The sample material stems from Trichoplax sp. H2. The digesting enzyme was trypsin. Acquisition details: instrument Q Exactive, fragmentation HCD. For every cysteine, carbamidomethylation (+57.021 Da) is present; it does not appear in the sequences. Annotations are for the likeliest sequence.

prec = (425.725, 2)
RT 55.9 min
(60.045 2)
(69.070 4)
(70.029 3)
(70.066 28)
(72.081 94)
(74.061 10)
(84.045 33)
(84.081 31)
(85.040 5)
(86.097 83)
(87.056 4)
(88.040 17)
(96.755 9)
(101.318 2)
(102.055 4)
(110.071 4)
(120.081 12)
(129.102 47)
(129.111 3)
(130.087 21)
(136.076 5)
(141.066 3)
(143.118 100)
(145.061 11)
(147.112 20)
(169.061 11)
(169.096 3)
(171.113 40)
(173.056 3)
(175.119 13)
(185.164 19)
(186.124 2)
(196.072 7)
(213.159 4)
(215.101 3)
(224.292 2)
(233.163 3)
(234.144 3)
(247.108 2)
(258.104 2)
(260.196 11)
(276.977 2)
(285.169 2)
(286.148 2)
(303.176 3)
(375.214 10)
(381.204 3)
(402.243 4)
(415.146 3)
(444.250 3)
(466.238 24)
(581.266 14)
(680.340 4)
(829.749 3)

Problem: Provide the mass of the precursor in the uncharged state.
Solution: The neutral mass is 849.435 Da, from (m/z − 1.00728) × 2.

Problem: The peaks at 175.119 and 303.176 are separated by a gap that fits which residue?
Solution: The step is 128.057; glutamine (Q) has residue mass 128.059 and matches it.

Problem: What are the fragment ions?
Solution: 175.12 [y1], 303.18 [y2], 466.24 [y3], 581.27 [y4], 680.34 [y5], 171.11 [b2], 285.17 [y2-18], 286.15 [y2-17], 381.20 [y6-18^2], 143.12 [a2], 72.08 [imm V], 84.05 [imm Q-17], 88.04 [imm D], 136.08 [imm Y]

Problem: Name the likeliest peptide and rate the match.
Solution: AVVDYQR
P(correct): 99%

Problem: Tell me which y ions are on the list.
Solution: y1, y2, y3, y4 and y5.